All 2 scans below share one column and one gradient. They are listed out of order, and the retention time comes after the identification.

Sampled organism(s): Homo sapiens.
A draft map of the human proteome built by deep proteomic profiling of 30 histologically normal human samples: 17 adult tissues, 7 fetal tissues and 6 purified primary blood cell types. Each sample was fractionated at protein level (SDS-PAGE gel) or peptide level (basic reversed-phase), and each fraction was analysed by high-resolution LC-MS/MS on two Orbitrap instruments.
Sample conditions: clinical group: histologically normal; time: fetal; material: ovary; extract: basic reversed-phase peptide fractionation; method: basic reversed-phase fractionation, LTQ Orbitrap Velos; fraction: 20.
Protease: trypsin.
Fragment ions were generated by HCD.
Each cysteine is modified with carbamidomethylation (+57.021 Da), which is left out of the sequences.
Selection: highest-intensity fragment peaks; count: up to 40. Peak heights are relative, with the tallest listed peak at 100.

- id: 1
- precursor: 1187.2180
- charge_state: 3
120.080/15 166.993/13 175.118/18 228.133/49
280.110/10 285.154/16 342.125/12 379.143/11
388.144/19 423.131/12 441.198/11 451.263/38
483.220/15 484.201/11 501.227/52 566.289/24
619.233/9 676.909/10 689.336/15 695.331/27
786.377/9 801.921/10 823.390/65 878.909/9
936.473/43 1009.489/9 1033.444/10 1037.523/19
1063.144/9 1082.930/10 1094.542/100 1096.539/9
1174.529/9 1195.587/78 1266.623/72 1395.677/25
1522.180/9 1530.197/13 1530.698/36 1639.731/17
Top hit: LNGTDPEDVIRNAFACFDEEATGTIQEDYLR
How sure: confident
Other possibilities: none in contention
Fragment matches: 120.080 = imm. F, 175.118 = y1, 228.133 = b2, 285.154 = b3, 342.125 = int DPE, 379.143 = int FAC, 388.144 = int NGTD, 423.131 = int CFD, 441.198 = int PEDV, 451.263 = y3, 483.220 = b5-18, 484.201 = b5-17, 501.227 = b5, 566.289 = y4, 689.336 = b13-18^2, 695.331 = y5, 823.390 = y6, 936.473 = y7, 1037.523 = y8, 1094.542 = y9, 1195.587 = y10, 1266.623 = y11, 1395.677 = b13, 1530.197 = y26^2, 1530.698 = y26^2+i, 1639.731 = y14
RT: 50.3 min

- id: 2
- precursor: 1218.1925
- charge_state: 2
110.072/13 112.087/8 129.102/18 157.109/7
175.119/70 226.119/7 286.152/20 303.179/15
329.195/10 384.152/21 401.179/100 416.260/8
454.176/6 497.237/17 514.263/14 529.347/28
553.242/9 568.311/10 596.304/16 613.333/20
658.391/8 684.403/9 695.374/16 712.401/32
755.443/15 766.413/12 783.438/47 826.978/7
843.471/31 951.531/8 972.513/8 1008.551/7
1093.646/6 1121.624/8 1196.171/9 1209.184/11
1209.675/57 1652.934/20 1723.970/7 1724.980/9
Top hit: REDLVVAPAGITLKEANEILQR
How sure: confident
Other possibilities: none in contention
Fragment matches: 112.087 = imm. R-17, 157.109 = y1-18, 175.119 = y1, 226.119 = int PAG, 286.152 = b2, 303.179 = y2, 384.152 = b3-17, 401.179 = b3, 416.260 = y3, 497.237 = b4-17, 514.263 = b4, 529.347 = y4, 596.304 = b5-17, 613.333 = b5, 658.391 = y5, 684.403 = a6, 695.374 = b6-17, 712.401 = b6, 755.443 = a7, 766.413 = b7-17, 783.438 = b7, 826.978 = y15^2, 843.471 = y7, 951.531 = b9, 972.513 = y8, 1008.551 = b10, 1093.646 = a11, 1121.624 = b11, 1209.184 = prec-18^2, 1209.675 = prec-17^2, 1652.934 = y15, 1723.970 = y16, 1724.980 = y16+i
RT: 27.1 min